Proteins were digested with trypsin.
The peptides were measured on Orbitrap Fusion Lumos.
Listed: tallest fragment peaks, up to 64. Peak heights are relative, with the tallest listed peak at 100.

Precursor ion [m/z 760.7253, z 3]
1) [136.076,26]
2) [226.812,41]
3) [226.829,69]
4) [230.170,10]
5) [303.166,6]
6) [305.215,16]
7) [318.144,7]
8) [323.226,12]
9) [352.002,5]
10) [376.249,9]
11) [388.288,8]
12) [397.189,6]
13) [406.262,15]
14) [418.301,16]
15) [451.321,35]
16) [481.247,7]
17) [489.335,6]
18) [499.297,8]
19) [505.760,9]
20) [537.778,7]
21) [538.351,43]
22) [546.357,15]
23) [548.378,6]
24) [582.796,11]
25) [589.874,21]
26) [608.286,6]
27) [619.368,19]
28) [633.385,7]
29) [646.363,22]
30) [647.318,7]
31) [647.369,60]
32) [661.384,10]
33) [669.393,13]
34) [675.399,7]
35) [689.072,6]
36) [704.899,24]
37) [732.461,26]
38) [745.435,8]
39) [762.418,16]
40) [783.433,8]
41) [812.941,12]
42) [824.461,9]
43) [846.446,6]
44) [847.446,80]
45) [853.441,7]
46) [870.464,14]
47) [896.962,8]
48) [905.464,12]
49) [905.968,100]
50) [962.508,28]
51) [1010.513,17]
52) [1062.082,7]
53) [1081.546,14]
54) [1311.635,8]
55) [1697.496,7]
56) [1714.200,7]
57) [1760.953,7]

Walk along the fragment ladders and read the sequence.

Precursor (3+) at m/z 760.7253: neutral mass 2279.154 Da.

Starting from water plus a proton (19.018), the y series reads from the C-terminus:
y1 451.321: +432.303 = K(+304.21)
y2 538.351: +87.030 = S
y3 669.393: +131.042 = M
y4 783.433: +114.040 = N
y5 870.464: +87.031 = S
Remaining mass between the last y ion and MH+: 1409.70 = a gap (residues unknown)

b series, read from the N-terminus, beginning at a proton (1.007):
b1 418.301: +417.294 = L/I with the terminal +304.21
b2 546.357: +128.056 = Q
b3 661.384: +115.027 = D
b? 847.446: +186.062 = possibly W, or A + D, or E + G (order not shown)
b? 1010.513: +163.067 = Y
b? 1081.546: +71.033 = A
b? 1311.635: +230.089 = possibly E + T, or M + V (order not shown)

Given the precursor mass, the b ion at 1311.635 and the y ion at 870.464 break bonds that are 99.07 apart: V

Together the steps give [+304.2071]-LQD[186.062]YA[230.089]VSNMSK[+304.2071], with each open stretch written as its mass. Mass does not tell L from I, so L stands for either.

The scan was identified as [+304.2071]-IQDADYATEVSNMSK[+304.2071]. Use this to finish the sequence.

- AD: calculated 186.064, observed 186.062
- TE: calculated 230.090, observed 230.089
The whole peptide comes to 2279.160 Da, against 2279.154 measured.

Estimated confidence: 99%
Ions assigned: 451.321 is y1, 538.351 is y2, 669.393 is y3, 783.433 is y4, 870.464 is y5, 418.301 is b1, 546.357 is b2, 661.384 is b3, 847.446 is b5, 1010.513 is b6, 1081.546 is b7, 1311.635 is b9, 853.441 is y5-NH3, 633.385 is a3, 136.076 is imm. Y, 305.215 is intact tag